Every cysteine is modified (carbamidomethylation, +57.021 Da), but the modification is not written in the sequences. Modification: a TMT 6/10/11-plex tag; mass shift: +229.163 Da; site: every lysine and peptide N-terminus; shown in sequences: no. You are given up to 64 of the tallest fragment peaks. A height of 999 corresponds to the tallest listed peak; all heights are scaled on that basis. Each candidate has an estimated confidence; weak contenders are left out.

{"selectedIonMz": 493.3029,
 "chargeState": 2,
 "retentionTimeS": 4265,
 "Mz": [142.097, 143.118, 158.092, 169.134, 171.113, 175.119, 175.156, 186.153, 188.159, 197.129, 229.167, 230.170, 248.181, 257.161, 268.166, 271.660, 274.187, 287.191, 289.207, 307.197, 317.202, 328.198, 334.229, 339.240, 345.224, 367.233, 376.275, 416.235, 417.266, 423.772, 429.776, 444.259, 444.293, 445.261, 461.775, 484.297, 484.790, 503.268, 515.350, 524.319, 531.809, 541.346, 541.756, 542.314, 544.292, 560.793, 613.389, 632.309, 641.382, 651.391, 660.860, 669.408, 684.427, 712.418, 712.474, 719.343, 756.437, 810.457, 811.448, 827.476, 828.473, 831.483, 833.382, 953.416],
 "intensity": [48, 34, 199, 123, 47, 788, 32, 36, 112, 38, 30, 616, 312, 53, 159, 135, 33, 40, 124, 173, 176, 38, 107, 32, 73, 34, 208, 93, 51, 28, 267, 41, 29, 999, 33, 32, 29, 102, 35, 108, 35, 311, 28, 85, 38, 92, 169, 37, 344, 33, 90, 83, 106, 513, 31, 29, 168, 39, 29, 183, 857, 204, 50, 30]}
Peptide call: SQPVAVR
ID confidence: firm
Elemental formula: C40[13C]4H77N12[15N]O12; Precursor mass error: -0.7 ppm; Bond coverage: 6 of 6; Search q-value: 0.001; Protein's organism: Homo sapiens; Precursor neutral mass: 984.591 Da; Termini: one end was not made by the enzyme; Residues whose order the peaks leave open: none
Marked peaks: 143.118 [VA-CO internal], 158.092 [y1-NH3+], 169.134 [PV-CO internal], 171.113 [VA internal], 175.119 [y1+], 197.129 [PV internal], 230.170 [intact tag], 257.161 [y2-NH3+], 268.166 [PVA internal], 274.187 [y2+], 289.207 [a1+], 317.202 [b1+], 328.198 [y3-NH3+], 345.224 [y3+], 367.233 [PVAV internal], 417.266 [a2+], 444.293 [y4+], 445.261 [b2+], 484.297 [precursor-H2O++], 484.790 [precursor-NH3++], 524.319 [y5-NH3+], 541.346 [y5+], 542.314 [b3+], 613.389 [a4+], 641.382 [b4+], 669.408 [y6+], 684.427 [a5+], 712.418 [b5+]

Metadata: The sample was obtained from Homo sapiens. Sample conditions: material: lung tissue; clinical group: never-smoker lung adenocarcinoma without EGFR or ALK alteration; extract: tryptic peptides, high-pH reversed-phase fraction, global proteome; fraction: 6. Digestion enzyme: trypsin. Peptides were fragmented with HCD and the spectra were recorded on Q Exactive.